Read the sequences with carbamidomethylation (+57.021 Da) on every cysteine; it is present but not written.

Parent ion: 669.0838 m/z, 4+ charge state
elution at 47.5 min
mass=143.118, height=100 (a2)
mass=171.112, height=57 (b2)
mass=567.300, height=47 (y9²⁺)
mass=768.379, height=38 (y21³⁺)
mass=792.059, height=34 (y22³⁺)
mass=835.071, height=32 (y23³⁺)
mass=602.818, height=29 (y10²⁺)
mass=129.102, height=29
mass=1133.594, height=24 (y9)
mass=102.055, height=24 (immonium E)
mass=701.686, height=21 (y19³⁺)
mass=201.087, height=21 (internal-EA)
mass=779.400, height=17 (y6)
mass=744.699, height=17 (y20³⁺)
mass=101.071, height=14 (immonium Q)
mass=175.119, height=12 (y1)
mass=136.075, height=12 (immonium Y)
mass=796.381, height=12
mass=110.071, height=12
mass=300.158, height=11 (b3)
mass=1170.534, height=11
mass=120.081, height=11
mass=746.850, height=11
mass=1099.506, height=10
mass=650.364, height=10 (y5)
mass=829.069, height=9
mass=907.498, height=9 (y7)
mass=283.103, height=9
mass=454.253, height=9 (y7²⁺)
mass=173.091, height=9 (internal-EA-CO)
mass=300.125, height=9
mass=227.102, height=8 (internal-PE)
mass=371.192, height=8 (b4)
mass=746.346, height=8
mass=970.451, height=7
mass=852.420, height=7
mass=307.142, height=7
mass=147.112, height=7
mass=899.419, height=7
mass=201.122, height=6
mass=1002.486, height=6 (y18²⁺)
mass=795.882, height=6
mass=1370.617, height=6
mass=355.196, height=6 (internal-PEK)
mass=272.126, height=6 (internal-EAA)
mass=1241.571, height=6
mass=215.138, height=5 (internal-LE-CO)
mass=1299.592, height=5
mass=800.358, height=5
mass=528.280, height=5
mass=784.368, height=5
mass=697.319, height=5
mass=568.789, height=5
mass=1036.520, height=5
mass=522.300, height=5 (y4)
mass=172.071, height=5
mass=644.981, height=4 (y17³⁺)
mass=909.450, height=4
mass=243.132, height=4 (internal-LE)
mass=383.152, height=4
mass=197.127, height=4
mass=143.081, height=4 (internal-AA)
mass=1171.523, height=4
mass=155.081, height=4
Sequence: GLEAAEVADRGAEAEAPEKEQAYLR
How sure: 99%
Modified residues: none
Elemental formula: C113H181N33O42
Theoretical neutral mass: 2672.3042 Da
Precursor error: +0.7 ppm
Backbone bonds with an ion: 14 of 24
Neutral mass: 2672.306 Da

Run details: Sample source (organism): Homo sapiens. Conditions of this sample: material: ejaculated spermatozoa. Proteolytic enzyme: trypsin. How were the ions fragmented? By HCD.